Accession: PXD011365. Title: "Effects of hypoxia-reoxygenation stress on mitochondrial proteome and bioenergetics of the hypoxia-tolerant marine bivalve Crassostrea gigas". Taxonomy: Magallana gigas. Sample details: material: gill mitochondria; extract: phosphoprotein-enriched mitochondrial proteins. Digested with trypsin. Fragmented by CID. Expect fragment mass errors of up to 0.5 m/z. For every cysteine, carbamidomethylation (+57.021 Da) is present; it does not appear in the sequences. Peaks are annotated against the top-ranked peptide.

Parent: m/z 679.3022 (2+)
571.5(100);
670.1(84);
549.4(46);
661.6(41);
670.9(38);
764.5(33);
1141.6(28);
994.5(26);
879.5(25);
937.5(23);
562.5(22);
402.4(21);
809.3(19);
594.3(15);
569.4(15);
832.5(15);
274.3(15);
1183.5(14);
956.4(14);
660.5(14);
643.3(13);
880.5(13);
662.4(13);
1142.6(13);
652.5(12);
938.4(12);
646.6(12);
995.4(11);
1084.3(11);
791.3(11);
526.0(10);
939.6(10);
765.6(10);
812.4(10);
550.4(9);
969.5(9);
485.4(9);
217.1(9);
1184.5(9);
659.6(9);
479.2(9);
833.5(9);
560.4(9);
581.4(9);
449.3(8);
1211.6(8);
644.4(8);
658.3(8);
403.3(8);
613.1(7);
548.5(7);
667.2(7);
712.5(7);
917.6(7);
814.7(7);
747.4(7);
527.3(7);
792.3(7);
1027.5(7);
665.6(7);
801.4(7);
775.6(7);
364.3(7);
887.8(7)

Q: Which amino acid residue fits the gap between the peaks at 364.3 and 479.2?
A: The two peaks differ by 114.9; this matches aspartate (D), residue mass 115.0.

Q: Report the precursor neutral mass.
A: Neutral mass = 2 × (m/z − 1.00728) = 1356.590 Da.

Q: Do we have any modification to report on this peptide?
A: No modification to report.

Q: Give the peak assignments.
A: 217.1 b_2, 274.3 y_2, 364.3 b_3, 402.4 y_3, 403.3 y_3 iso1, 479.2 b_4, 549.4 y_4, 550.4 y_4 iso1, 571.5 y_9 2+, 594.3 b_5, 670.1 prec-H2O 2+, 747.4 y_6-NH3, 764.5 y_6, 765.6 y_6 iso1, 791.3 b_7-H2O, 809.3 b_7, 879.5 y_7, 880.5 y_7 iso1, 956.4 b_8, 994.5 y_8, 995.4 y_8 iso1, 1084.3 b_9, 1141.6 y_9, 1142.6 y_9 iso1, 1183.5 b_10, 1184.5 b_10 iso1

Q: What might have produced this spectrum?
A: SEFDDSQFQVR (confidence 99%)

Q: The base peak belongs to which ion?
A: That peak, m/z 571.5, is y_9 2+: the last 9 residues (FDDSQFQVR), charge 2+.

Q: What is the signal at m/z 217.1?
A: The identity of the m/z 217.1 peak is b_2: the first 2 residues (SE), charge 1+.

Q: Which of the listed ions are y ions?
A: y2, y3, y4, y6, y7, y8 and y9.

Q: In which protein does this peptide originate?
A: PX domain-containing protein (A0A8W8L105), residues 103 to 113.